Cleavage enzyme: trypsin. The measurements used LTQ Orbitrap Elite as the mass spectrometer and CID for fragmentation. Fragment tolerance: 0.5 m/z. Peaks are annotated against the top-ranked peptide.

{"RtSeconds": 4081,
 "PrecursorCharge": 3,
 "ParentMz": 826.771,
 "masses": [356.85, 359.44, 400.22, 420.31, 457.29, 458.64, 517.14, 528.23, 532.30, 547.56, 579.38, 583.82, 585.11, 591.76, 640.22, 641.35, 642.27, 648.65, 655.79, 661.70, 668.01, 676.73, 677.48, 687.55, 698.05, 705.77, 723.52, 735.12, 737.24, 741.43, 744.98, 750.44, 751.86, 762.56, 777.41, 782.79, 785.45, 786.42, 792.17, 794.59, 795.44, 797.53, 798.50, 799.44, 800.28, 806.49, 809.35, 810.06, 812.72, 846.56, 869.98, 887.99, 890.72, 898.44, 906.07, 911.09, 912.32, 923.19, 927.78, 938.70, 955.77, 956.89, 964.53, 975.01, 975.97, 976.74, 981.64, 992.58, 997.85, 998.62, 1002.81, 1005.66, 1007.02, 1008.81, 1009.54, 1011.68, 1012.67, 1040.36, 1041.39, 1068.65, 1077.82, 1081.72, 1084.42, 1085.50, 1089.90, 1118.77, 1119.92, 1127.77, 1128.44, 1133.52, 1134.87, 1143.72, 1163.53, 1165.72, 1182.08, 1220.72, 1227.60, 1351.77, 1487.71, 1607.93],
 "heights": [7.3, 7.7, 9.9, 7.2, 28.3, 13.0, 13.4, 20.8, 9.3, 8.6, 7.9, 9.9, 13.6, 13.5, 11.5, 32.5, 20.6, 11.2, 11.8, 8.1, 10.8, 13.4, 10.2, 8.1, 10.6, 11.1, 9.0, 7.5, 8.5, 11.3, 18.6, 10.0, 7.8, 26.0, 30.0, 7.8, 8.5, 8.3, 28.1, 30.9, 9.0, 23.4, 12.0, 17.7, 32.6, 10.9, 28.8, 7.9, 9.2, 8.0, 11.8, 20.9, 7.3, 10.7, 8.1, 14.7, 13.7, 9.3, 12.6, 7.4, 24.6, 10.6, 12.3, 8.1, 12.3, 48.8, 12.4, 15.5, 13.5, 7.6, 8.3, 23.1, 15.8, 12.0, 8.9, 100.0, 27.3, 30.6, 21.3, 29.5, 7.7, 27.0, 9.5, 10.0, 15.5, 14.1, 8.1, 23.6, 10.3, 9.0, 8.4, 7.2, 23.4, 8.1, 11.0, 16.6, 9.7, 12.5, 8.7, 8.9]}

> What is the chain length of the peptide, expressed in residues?
Number of residues: 26.

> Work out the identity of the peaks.
y4 400.22
y5 457.29
y6 528.23
y9 797.53
y10 898.44
y11 955.77
y15 1351.77
y15^2 676.73
y17^2 806.49
y20^2 976.74
b11 1127.77
b13^2 648.65
b14^2 698.05
b15^2 762.56
b18^2 869.98
b21^2 1011.68
b22^2 1040.36
b23^2 1068.65
y8-17 723.52
y11-17 938.70
b25-18^2 1143.72
y7 or b7 641.35
y9 13C 798.50
y11 13C 956.89

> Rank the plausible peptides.
GHFGAGNILIM[Oxidation]PAVEGTGVIAGGPAR (98%)

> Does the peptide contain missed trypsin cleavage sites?
No site was missed.

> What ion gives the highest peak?
m/z 1011.68 = b21^2; the first 21 residues (GHFGAGNILIMPAVEGTGVIA), charge 2+.